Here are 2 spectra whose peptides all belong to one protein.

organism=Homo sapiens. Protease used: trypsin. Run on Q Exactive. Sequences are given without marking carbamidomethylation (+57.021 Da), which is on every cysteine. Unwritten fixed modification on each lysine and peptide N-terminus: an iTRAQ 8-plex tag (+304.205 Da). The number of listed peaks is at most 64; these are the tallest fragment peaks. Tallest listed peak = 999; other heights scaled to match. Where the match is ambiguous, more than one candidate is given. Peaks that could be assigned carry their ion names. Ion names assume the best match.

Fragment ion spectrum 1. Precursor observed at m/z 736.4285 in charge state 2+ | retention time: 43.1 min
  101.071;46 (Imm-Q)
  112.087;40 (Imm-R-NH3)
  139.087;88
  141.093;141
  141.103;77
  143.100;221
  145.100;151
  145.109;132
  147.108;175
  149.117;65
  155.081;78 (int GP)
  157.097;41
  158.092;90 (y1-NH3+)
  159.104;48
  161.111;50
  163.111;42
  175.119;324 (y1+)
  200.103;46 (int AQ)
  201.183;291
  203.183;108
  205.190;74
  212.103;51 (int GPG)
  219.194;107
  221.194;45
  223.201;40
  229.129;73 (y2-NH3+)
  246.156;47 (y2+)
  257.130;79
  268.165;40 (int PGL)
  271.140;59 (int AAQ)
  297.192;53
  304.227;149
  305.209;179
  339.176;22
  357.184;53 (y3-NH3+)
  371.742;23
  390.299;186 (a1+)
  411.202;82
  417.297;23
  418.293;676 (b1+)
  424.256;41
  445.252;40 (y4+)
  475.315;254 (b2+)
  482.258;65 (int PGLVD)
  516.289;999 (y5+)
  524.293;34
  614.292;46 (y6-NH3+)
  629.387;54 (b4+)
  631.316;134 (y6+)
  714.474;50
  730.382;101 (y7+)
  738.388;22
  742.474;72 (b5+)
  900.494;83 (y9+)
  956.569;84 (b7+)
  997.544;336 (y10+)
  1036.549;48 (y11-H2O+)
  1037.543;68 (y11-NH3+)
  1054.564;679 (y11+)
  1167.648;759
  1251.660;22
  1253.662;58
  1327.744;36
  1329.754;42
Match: LGPGLVDAAQAR
Certainty: 99%
Other possibilities: none in contention

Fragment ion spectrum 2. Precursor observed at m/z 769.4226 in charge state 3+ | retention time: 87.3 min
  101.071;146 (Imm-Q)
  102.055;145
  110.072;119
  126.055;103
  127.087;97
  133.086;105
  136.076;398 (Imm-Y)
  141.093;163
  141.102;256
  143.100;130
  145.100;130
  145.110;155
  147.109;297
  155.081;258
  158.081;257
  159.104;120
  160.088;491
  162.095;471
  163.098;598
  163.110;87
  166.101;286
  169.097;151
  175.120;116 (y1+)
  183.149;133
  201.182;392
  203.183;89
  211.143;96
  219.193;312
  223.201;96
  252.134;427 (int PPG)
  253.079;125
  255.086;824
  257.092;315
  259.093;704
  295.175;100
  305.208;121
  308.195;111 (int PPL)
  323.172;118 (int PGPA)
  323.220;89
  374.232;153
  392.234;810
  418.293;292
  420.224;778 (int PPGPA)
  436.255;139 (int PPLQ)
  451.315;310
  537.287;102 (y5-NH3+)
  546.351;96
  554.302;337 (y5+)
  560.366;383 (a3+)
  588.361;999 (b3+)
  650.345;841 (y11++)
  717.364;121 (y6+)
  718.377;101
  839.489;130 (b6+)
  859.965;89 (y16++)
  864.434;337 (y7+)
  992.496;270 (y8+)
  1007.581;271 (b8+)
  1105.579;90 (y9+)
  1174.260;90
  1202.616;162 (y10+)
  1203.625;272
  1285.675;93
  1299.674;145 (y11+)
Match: SPVPPGPAPPLQFYPQGPR
Certainty: 99%
Other possibilities: none in contention

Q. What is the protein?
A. Amine oxidase [copper-containing] 3 (AOC3, Q16853).

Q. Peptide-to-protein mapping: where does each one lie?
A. LGPGLVDAAQAR (79-90), SPVPPGPAPPLQFYPQGPR (304-322).

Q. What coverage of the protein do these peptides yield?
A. Sequence coverage is 4% (31 of 763 residues).